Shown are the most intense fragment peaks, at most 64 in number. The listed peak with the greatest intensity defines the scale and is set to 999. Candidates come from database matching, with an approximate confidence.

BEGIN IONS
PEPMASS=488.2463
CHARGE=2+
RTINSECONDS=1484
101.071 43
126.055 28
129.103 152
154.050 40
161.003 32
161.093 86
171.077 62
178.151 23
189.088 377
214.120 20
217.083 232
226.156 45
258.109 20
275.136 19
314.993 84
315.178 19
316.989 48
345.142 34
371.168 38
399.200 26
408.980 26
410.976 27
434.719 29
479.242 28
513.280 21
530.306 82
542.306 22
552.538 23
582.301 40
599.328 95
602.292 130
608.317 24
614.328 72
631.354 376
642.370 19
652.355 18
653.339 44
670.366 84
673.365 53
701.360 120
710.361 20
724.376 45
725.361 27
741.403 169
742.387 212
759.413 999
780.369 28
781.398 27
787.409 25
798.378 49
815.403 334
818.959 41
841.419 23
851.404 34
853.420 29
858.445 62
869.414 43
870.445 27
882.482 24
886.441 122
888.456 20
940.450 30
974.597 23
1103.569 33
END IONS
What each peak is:
- 161.093: y2
- 275.136: y3
- 530.306: y5
- 631.354: y6
- 759.413: y7
- 888.456: y8
- 217.083: b2
- 345.142: b3
- 602.292: b5
- 701.360: b6
- 815.403: b7
- 886.441: b8
- 258.109: y3-NH3
- 513.280: y5-NH3
- 614.328: y6-NH3
- 741.403: y7-H2O
- 742.387: y7-NH3
- 870.445: y8-H2O
- 798.378: b7-NH3
- 399.200: b7-H2O++
- 869.414: b8-NH3
- 434.719: b8-H2O++
- 189.088: a2
- 673.365: a6
- 787.409: a7
- 858.445: a8
- 479.242: prec-H2O++
- 214.120: int VN
- 101.071: immonium Q
Best match: SEQTRVNAA, probability 99%
Modifications: none | Calculated monoisotopic mass: 974.4781 Da | Intensity explained: 74% | Backbone bonds with an ion: 8 of 8 | Protein: Large ribosomal subunit protein uL15 (RPL27A, P46776) | Protein positions: 83-91 | Organism: Homo sapiens | Residues whose order the peaks leave open: none

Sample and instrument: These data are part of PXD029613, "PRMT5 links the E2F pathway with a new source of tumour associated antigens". Source species: Homo sapiens. Immunopeptidomics of HLA class I peptides from HCT116 colon cancer cells treated with the PRMT5 inhibitor T1-44 or DMSO vehicle. The aim is to find retained-intron-derived peptides presented on MHC class I after PRMT5 inhibition. Sample details: strain: HCT116; material: colon cancer cells. There was no protease digestion in this experiment. The mass spectrometer used for acquisition was Orbitrap Fusion Lumos.